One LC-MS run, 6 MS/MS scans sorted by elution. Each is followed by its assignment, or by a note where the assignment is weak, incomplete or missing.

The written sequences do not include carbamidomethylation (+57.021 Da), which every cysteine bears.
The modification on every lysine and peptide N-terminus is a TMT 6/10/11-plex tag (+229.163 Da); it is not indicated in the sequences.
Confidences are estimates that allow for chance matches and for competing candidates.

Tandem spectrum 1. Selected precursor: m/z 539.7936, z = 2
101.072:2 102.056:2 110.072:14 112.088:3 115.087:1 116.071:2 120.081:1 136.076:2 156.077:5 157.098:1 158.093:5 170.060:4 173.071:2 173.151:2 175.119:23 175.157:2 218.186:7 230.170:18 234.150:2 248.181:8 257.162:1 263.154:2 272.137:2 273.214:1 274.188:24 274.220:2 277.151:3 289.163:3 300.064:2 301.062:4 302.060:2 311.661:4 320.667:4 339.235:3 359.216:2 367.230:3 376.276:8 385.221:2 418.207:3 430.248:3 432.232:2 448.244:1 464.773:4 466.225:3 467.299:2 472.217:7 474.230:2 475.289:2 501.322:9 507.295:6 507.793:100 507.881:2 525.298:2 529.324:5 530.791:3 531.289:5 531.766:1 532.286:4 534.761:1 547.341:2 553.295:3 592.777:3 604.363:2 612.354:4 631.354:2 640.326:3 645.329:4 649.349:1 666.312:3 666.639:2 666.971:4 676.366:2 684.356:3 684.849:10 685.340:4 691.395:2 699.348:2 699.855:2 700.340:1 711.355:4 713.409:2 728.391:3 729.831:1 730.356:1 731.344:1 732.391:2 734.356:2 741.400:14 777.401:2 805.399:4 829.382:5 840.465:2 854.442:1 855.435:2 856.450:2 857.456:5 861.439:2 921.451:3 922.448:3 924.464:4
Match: EAVM(+15.99)EVR (confidence 0.98)
Share of listed intensity explained: 50%
Precursor neutral mass: 1077.573 Da
Peak labels: [(175.119, "y1 +R"), (274.188, "y2 +V"), (359.216, "b1 +E"), (430.248, "b2 +A"), (529.324, "b3 +V"), (676.366, "b4 +M(+15.99)"), (805.399, "b5 +E"), (158.093, "y1-NH3"), (257.162, "y2-NH3"), (385.221, "y3-H2O"), (612.354, "b4-CH4SO"), (741.400, "b5-CH4SO"), (840.465, "b6-CH4SO"), (501.322, "a3"), (777.401, "a5"), (507.793, "parent-CH4SO^2"), (530.791, "parent-H2O^2"), (531.289, "parent-NH3^2"), (102.056, "immonium E"), (112.088, "immonium R-NH3"), (230.170, "tag ion")]

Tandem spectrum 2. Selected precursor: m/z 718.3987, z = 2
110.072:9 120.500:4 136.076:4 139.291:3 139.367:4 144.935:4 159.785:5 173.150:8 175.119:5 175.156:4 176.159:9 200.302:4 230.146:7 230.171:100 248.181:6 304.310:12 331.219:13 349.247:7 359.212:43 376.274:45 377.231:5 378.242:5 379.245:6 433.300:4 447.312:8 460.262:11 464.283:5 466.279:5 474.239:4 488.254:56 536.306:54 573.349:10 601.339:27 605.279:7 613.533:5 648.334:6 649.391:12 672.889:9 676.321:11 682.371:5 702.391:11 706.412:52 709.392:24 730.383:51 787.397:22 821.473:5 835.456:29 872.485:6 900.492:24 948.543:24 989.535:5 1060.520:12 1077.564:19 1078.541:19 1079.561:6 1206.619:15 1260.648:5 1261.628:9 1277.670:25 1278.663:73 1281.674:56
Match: EELEGICK (confidence 0.99)
Share of listed intensity explained: 59%
Precursor neutral mass: 1434.783 Da
Peak labels: [(376.274, "y1 +K"), (536.306, "y2 +C"), (649.391, "y3 +I"), (706.412, "y4 +G"), (835.456, "y5 +E"), (948.543, "y6 +L"), (359.212, "b1 +E"), (488.254, "b2 +E"), (601.339, "b3 +L"), (730.383, "b4 +E"), (787.397, "b5 +G"), (900.492, "b6 +I"), (1060.520, "b7 +C"), (331.219, "a1"), (460.262, "a2"), (573.349, "a3"), (702.391, "a4"), (709.392, "parent-H2O^2"), (230.171, "tag ion")]

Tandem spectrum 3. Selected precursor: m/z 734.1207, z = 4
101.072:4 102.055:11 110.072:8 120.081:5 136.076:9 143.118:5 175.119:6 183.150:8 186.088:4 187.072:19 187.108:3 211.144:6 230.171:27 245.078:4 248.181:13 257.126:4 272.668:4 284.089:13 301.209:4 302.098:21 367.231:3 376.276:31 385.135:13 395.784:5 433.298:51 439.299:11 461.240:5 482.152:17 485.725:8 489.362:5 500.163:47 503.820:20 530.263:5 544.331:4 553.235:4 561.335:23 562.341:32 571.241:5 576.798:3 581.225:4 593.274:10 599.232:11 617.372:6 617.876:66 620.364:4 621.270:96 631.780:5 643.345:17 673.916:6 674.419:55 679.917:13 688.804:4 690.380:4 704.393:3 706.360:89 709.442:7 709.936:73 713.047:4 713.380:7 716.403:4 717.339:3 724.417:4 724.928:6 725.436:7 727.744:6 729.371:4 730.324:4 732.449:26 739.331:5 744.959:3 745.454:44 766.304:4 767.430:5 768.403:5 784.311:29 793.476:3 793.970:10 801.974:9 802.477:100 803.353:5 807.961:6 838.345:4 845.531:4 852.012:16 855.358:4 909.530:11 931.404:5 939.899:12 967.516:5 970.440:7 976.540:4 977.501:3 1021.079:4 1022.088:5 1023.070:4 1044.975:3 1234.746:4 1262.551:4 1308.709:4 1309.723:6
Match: HGSGAESDYENTQSGEPLLGLEGK (confidence 0.99)
Share of listed intensity explained: 20%
Precursor neutral mass: 2932.454 Da
Peak labels: [(376.276, "y1 +K"), (433.298, "y2 +G"), (562.341, "y3 +E"), (732.449, "y5 +GL"), (845.531, "y6 +L"), (367.231, "b1 +H"), (970.440, "b8"), (485.725, "b8^2"), (1262.551, "b10 +YE"), (631.780, "b10^2"), (688.804, "b11^2 +N"), (739.331, "b12^2 +T"), (803.353, "b13^2 +Q"), (939.899, "b16^2 +SGE"), (1044.975, "b18^2 +PL"), (544.331, "y3-H2O"), (272.668, "y3-H2O^2"), (730.324, "b12-H2O^2"), (101.072, "immonium Q"), (102.055, "immonium E"), (110.072, "immonium H"), (136.076, "immonium Y"), (230.171, "tag ion")]

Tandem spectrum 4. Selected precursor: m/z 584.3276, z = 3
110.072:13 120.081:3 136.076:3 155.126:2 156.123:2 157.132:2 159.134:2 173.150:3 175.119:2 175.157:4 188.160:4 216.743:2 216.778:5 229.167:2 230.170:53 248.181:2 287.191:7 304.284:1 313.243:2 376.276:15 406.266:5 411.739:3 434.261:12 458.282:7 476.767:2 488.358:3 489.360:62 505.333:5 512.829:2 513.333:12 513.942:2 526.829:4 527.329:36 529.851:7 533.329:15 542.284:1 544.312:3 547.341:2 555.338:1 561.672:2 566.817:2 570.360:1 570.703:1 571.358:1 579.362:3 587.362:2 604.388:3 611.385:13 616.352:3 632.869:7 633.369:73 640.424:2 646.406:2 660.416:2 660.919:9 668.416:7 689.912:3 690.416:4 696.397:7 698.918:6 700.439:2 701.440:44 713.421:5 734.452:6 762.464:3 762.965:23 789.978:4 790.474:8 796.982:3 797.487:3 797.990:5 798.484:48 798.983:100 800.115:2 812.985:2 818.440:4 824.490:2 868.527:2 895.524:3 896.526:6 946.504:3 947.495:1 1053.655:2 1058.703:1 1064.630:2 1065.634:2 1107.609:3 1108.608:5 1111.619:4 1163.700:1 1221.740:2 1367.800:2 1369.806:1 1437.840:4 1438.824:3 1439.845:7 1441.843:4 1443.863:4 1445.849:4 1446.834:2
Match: LDPLHQSLNLSER (confidence 0.55); or GFPTDATLDDIK (confidence 0.10)
Another sequence also explains some of the peaks.
Precursor neutral mass: 1749.961 Da
Peak labels for the first candidate: [(175.119, "y1 +R"), (818.440, "y7"), (946.504, "y8 +Q"), (542.284, "y9^2 +H"), (458.282, "b2 +LD"), (555.338, "b3 +P"), (668.416, "b4 +L"), (640.424, "a4"), (110.072, "immonium H"), (230.170, "tag ion")]

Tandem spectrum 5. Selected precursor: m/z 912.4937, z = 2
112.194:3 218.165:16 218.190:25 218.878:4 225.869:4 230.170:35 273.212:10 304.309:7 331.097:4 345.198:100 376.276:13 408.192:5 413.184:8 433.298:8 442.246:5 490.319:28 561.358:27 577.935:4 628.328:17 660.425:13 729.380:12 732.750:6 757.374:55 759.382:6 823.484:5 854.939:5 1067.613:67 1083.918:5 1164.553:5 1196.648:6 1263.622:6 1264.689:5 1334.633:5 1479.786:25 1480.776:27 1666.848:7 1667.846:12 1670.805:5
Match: DPWEPFYVAGGK (confidence 0.99)
Share of listed intensity explained: 73%
Precursor neutral mass: 1822.973 Da
Peak labels: [(376.276, "y1 +K"), (433.298, "y2 +G"), (490.319, "y3 +G"), (561.358, "y4 +A"), (660.425, "y5 +V"), (823.484, "y6 +Y"), (1067.613, "y8 +PF"), (1196.648, "y9 +E"), (1479.786, "y11 +PW"), (345.198, "b1 +D"), (442.246, "b2 +P"), (628.328, "b3 +W"), (757.374, "b4 +E"), (1164.553, "b7 +PFY"), (1263.622, "b8 +V"), (729.380, "a4"), (408.192, "PFY internal"), (413.184, "PWE internal"), (230.170, "tag ion")]

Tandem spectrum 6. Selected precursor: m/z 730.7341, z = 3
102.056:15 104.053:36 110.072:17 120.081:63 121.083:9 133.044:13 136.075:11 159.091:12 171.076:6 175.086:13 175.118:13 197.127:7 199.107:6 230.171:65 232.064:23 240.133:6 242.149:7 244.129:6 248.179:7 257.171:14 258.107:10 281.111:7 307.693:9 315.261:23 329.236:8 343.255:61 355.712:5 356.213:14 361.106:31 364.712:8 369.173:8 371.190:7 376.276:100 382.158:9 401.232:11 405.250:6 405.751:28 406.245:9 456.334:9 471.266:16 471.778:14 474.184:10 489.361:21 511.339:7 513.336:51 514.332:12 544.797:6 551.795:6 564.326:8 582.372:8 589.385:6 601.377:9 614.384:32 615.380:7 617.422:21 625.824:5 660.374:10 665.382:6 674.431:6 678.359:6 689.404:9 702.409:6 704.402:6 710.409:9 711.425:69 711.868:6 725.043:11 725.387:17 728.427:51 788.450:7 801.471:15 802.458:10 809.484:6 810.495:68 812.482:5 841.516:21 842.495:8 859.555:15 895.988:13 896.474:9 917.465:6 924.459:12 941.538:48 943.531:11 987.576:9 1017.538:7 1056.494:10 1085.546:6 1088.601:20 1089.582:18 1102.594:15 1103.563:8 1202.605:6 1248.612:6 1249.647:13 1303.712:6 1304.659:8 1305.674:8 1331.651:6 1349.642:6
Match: LPAAEVMFCTLNTHK (confidence 0.99)
Share of listed intensity explained: 59%
Precursor neutral mass: 2189.180 Da
Peak labels: [(376.276, "y1 +K"), (513.336, "y2 +H"), (257.171, "y2^2"), (614.384, "y3 +T"), (307.693, "y3^2"), (728.427, "y4 +N"), (364.712, "y4^2"), (841.516, "y5 +L"), (471.778, "y6^2 +T"), (1102.594, "y7 +C"), (551.795, "y7^2"), (1249.647, "y8 +F"), (924.459, "y14^2"), (343.255, "b1 +L"), (511.339, "b3 +PA"), (582.372, "b4 +A"), (711.425, "b5 +E"), (810.495, "b6 +V"), (941.538, "b7 +M"), (1088.601, "b8 +F"), (1248.612, "b9 +C"), (710.409, "y4-H2O"), (355.712, "y4-H2O^2"), (1085.546, "y7-NH3"), (1331.651, "b10-H2O"), (315.261, "a1"), (725.043, "parent-NH3^3"), (240.133, "PAA internal"), (371.190, "AAEV internal"), (102.056, "immonium E"), (104.053, "immonium M"), (110.072, "immonium H"), (120.081, "immonium F"), (133.044, "immonium C(cam)"), (230.171, "tag ion"), (121.083, "immonium F 13C")]

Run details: The sample was taken from Rattus norvegicus. Sample conditions: material: adenohypophysis; multiplexed conditions: negative control and GnRH (gonadorelin) treated. Proteins were digested with trypsin. Peptides were fragmented with HCD and the spectra were recorded on Q Exactive HF.